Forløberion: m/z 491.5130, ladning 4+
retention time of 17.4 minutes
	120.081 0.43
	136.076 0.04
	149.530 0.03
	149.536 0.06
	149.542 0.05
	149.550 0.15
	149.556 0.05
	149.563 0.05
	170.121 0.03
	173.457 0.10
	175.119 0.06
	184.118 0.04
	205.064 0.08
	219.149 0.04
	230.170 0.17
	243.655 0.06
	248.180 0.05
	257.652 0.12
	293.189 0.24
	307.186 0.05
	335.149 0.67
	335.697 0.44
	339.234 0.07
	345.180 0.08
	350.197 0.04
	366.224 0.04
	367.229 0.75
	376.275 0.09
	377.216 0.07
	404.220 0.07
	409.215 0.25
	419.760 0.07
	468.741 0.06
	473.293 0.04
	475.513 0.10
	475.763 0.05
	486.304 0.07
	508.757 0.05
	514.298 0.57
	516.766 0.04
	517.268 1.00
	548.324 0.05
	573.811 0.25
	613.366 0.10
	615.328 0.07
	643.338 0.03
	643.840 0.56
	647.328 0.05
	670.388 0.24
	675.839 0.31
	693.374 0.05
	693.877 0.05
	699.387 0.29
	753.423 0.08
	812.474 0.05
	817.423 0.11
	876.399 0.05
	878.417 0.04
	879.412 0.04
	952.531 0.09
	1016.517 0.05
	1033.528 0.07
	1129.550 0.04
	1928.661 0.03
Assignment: (tmt)-HFVGM(ox)LPEK(tmt)DC(cam)R (0.99)
Matched intensity: 80%; Cleavages seen: 10 of 11; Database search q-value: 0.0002; Taxon: Homo sapiens; Measured neutral mass: 1962.023 Da
Peak assignments:
517.268: y6 2+
367.229: b1
335.149: y2
514.298: b2
643.840: y9-CH4SO 2+
335.697: b4 2+
120.081: imm. F
675.839: y9 2+
699.387: internal PEK(tmt)D
409.215: b5 2+
573.811: y7 2+
670.388: b4
230.170: cleaved tag
257.652: b2 2+
817.423: b5
613.366: b3
475.513: precursor-CH4SO 4+
345.180: y6 3+
205.064: internal GM(ox)
753.423: b5-CH4SO
615.328: y8-CH4SO 2+
339.234: a1
1033.528: y6
486.304: a2
404.220: y4 2+
175.119: y1
468.741: y5 2+
307.186: b3 2+
647.328: y8 2+
508.757: y6-NH3 2+
475.763: precursor-CH4SO 4+ M+1
184.118: b1 2+
473.293: internal K(tmt)D

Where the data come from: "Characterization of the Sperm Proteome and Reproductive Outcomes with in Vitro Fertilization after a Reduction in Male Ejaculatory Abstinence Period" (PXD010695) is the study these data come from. The specimen is from Homo sapiens. Recorded for this sample: material: sperm from semen; clinical group: normal. Digestion protease: trypsin. Instrument: Orbitrap Fusion, HCD.